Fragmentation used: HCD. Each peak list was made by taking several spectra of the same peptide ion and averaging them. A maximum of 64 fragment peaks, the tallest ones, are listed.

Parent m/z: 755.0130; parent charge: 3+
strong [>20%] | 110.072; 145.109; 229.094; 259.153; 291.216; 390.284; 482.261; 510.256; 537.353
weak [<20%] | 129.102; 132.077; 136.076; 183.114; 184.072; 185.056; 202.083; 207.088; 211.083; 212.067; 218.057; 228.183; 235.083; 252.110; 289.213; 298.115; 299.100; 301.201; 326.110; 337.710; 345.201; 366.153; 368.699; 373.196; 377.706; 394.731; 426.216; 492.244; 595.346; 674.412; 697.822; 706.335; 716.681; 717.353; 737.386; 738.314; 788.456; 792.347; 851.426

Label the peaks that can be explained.
ion	m/z
imm H	110.072
whole tag	145.109
int(NN)	229.094
int(NH)	252.110
b1	259.153
y1	291.216
y4^2	337.710
a2	345.201
b2	373.196
y2	390.284
y5^2	394.731
b6^2	426.216
a3	482.261
b3-H2O	492.244
b3	510.256
y3	537.353
y4	674.412
b5	737.386
y5	788.456
b6	851.426

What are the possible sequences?
(+144.10)-NNHLNNS(+79.97)NNNDNHFVK(+144.10) (high, 99%)

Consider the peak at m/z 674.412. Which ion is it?
What appears at m/z 674.412 is y4, namely the last 4 residues (HFVK), charge 1+.

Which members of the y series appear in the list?
y1, y2, y3, y4 and y5.

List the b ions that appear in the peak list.
b1, b2, b3, b5 and b6.